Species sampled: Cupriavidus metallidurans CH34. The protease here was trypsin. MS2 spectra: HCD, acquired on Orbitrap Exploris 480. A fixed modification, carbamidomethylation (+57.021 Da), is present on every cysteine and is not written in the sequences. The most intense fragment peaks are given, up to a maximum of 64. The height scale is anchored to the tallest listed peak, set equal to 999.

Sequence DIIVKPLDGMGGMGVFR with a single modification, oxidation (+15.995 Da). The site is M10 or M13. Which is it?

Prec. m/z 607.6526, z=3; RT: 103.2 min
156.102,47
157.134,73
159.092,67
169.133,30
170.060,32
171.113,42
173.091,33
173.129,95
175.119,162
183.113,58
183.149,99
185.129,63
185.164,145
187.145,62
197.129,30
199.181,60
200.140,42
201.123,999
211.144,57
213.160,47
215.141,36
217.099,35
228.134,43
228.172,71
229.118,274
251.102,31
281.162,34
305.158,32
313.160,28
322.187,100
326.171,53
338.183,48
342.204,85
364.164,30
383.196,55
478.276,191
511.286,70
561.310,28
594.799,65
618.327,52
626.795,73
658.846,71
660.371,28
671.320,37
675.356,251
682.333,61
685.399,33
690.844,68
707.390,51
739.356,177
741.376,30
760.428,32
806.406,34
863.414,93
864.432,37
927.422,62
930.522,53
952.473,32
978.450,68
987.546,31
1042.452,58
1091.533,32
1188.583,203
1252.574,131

DIIVKPLDGMGGM[Oxidation]GVFR, modified at M13. M13 fits y5^2 at 313.160 and y7 at 739.356; the alternative, M10, fails to.

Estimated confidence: 0.99
Annotated peaks: y1 (175.119), int PL-CO (183.149), int IV-CO (185.164), a2 (201.123), int PL (211.144), int IV (213.160), int VK (228.172), b2 (229.118), y5-CH4SO^2 (281.162), y2-NH3 (305.158), y5^2 (313.160), y2 (322.187), int PLD (326.171), b3 (342.204), int PLDG (383.196), y4 (478.276), b11-H2O^2 (561.310), y12-CH4SO^2 (594.799), y12^2 (626.795), y13-CH4SO^2 (658.846), y7-CH4SO (675.356), y6 (682.333), y13^2 (690.844), y7 (739.356), b15-H2O^2 (741.376), y9-CH4SO (863.414), y9 (927.422), y10-CH4SO (978.450), y10 (1042.452), y11-CH4SO (1091.533), y12-CH4SO (1188.583), y12 (1252.574)